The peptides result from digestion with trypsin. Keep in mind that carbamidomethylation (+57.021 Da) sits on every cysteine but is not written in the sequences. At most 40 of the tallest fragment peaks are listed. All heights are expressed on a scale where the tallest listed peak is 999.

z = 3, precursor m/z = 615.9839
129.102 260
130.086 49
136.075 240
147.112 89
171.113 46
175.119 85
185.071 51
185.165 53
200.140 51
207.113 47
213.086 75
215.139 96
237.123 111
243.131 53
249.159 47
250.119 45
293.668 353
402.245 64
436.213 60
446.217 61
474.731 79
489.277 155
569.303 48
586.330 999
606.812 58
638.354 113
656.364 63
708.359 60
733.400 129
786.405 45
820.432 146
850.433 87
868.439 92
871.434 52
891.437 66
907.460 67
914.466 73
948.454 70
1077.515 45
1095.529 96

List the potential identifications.
ELVKGEPDASSFPSGGLR
Assignment confidence: near certain

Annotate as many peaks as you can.
int GL = 171.113, y1 = 175.119, int PD = 213.086, a2 = 215.139, b2 = 243.131, y6²⁺ = 293.668, y4 = 402.245, y5 = 489.277, y6-NH3 = 569.303, y6 = 586.330, b6-H2O = 638.354, b6 = 656.364, y7 = 733.400, y8 = 820.432, b8-H2O = 850.433, b8 = 868.439, y9 = 907.460, b11-H2O = 1095.529

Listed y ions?
y1, y4, y5, y6, y7, y8 and y9.